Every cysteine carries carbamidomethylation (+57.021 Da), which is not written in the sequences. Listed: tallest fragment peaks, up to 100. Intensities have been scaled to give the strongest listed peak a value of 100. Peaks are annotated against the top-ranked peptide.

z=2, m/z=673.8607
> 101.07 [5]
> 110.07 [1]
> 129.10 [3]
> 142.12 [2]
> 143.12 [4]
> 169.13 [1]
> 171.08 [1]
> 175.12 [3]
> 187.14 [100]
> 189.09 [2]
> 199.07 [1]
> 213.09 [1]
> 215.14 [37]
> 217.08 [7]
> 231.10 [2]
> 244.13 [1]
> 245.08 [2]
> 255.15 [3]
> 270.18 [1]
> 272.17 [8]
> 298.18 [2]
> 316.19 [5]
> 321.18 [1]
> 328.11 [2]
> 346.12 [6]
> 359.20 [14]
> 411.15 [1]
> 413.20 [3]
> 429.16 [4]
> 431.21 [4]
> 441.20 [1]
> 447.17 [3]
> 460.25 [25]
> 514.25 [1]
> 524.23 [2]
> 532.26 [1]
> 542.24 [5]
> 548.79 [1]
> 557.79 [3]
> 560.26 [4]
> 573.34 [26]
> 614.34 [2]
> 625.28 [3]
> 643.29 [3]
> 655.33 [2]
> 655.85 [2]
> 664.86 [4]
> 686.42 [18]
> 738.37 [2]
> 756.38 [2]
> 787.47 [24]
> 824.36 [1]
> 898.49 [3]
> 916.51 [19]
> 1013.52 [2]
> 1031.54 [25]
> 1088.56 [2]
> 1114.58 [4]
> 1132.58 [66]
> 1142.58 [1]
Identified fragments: none
Putative IDs: not identified
Measured neutral mass: 1345.707 Da

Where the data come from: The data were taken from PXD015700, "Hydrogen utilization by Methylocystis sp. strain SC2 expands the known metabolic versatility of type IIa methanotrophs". Organism(s): Methylocystis hydrogenophila. Sample conditions: strain: SC2; material: cells. The protease here was trypsin. Instrument of acquisition: Q Exactive.